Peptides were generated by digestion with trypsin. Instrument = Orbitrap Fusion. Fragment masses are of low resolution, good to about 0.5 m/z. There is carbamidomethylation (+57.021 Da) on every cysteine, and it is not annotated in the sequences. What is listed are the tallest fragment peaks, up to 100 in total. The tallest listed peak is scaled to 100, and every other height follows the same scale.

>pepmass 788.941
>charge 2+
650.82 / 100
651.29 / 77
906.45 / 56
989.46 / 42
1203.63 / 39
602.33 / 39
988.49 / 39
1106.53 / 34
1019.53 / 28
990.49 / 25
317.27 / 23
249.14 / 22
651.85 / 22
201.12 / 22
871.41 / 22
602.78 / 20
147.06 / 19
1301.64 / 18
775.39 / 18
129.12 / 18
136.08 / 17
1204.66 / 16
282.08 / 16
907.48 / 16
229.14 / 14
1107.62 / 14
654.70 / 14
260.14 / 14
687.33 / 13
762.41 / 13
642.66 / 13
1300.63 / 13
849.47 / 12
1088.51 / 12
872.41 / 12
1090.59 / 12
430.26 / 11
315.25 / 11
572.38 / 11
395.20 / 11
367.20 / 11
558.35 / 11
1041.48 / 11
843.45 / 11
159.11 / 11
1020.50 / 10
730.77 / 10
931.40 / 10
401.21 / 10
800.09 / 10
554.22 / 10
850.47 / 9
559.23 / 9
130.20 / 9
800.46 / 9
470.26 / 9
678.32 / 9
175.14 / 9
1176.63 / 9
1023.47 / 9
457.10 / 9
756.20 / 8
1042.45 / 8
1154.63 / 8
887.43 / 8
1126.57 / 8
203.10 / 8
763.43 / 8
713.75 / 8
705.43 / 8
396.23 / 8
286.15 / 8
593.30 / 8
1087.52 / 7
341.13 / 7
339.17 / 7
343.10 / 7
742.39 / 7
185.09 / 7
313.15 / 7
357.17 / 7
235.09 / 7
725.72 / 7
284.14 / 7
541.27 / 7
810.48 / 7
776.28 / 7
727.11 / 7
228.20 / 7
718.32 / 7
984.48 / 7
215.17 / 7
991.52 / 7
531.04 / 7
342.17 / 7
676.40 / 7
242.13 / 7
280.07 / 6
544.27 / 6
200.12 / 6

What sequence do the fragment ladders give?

Precursor m/z = 788.941, charge = 2+, neutral mass = 1575.867 Da.

y ladder, read from the C-terminal end, beginning with water plus a proton (19.018):
y1 147.06: +128.04 = K/Q
y2 260.14: +113.08 = L/I
y3 317.27: +57.13 = G
y4 430.26: +112.99 = L/I
y ion 558.35: +128.09 = possibly K/Q, or A + G (order not shown)
y ion 705.43: +147.08 = F
y ion 762.41: +56.98 = G
y ion 849.47: +87.06 = S
y ion 906.45: +56.98 = G
y ion 1019.53: +113.08 = L/I
y ion 1106.53: +87.00 = S
y ion 1203.63: +97.10 = P
y ion 1300.63: +97.00 = P
The whole peptide (MH+) lies 276.24 above the last y ion, matching possibly E + F, or E + M(+15.99), or L/I + Y (order not shown)

Result: [276.24]PPSLGSGF[128.09]LGL(K/Q), incomplete where a mass is shown. Leu and Ile weigh the same, so both are written L.

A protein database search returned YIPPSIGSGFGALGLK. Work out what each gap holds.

The gap of 276.24 is YI, calculated 276.147.
The gap of 128.09 is GA, calculated 128.059.
The whole peptide comes to 1575.866 Da, against 1575.867 measured.

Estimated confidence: 99%
Annotation: 650.82 [y14(2+)], 906.45 [y10], 1203.63 [y13], 602.33 [y13(2+)], 1106.53 [y12], 1019.53 [y11], 317.27 [y3], 249.14 [a2], 147.06 [y1], 129.12 [y1-18], 1204.66 [y13 iso1], 907.48 [y10 iso1], 1107.62 [y12 iso1], 260.14 [y2], 687.33 [y7-18], 762.41 [y8], 1300.63 [y14], 849.47 [y9], 430.26 [y4], 558.35 [y6], 1020.50 [y11 iso1], 763.43 [y8 iso1], 705.43 [y7], 593.30 [y13-18(2+)], 357.17 [b3-17], 541.27 [y6-17], 242.13 [y2-18]